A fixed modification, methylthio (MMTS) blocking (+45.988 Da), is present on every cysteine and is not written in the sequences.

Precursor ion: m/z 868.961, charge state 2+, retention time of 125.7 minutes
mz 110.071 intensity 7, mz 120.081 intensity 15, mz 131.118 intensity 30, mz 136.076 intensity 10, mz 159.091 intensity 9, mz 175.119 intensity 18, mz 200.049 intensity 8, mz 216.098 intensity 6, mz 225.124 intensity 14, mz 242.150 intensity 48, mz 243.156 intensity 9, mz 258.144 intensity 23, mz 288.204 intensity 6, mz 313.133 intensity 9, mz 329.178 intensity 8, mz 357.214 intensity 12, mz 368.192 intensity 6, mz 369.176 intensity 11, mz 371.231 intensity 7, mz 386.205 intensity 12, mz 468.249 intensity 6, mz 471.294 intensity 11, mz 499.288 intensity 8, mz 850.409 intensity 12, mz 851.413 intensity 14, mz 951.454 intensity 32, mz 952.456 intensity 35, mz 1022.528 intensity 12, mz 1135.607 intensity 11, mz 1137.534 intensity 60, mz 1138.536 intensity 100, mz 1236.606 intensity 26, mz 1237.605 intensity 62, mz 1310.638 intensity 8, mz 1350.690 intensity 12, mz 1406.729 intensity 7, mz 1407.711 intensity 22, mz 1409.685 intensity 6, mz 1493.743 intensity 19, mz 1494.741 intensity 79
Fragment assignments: 175.119 is y1 +R, 1022.528 is y9, 1135.607 is y10 +L, 242.150 is b3 +LGA, 120.081 is F immonium, 159.091 is W immonium
Call: LGASSWLNSFLELSGR - 0.90
Elemental formula: C78H121N21O24
Matched intensity: 14%
Cleavages seen: 4 of 15
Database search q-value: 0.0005
Protein: Hormone-sensitive lipase (Lipe, P15304)
Position in protein: 820-835
Species: Rattus norvegicus
Observed mass: 1735.907 Da
Order taken from the database: L1-A3, S4-W6, N8-G15
Another precursor seems to contribute: LQSGLVWTNCWLIR, charge 2, m/z 867.95; its peaks: 288.204 is y2, 386.205 is b4, 499.288 is b5, 850.409 is y6, 951.454 is y7, 1137.534 is y8, 1236.606 is y9, 1493.743 is y12

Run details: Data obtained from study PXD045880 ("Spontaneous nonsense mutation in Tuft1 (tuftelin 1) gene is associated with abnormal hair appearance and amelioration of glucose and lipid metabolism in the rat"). Material from Rattus norvegicus was analysed. Conditions of this sample: strain: BXH6 recombinant inbred; material: liver; genotype: wild type. Protease used: trypsin. MS instrument: Orbitrap Exploris 480 | fragmentation: HCD.